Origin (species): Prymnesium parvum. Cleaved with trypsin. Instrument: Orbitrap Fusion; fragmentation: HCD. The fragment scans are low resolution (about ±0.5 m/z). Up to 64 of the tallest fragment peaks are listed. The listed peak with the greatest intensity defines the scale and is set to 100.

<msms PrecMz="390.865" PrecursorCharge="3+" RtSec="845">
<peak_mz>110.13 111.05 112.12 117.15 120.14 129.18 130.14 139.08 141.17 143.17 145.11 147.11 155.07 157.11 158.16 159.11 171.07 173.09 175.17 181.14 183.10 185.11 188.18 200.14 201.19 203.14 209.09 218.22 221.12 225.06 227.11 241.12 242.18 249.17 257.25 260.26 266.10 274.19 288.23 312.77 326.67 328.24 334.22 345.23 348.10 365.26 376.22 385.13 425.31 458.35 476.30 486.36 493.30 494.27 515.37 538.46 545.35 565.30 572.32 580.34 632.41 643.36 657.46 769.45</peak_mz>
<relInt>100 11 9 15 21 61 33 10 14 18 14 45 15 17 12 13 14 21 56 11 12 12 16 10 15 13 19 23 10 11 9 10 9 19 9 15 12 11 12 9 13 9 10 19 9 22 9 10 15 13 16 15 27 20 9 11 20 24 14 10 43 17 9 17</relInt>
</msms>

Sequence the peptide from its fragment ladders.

The precursor, m/z 390.865 with charge state 3+, has neutral mass 1169.573 Da.

y series, C-terminal end first, starting from the mass of water plus a proton (19.018):
y1 175.17: +156.15 = R
y2 274.19: +99.02 = V
y3 345.23: +71.04 = A
y4 458.35: +113.12 = L/I
y5 545.35: +87.00 = S
y6 632.41: +87.06 = S
y7 769.45: +137.04 = H
Subtracting the last y ion from MH+: 401.13 = an open gap

The steps fix <401.13>HSSLAVR, where a mass stands for residues that they leave open. Mass does not tell L from I, so L stands for either.

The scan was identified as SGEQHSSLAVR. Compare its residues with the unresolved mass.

- SGEQ: calculated 401.155, observed 401.13
Peptide mass: 1169.579 Da (calculated).

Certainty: secure, 99%
Matched peaks: imm(H) 110.13, b2 145.11, y1-18 157.11, y1 175.17, y2 274.19, y3-17 328.24, y3 345.23, y4 458.35, y5 545.35, y6 632.41, y7 769.45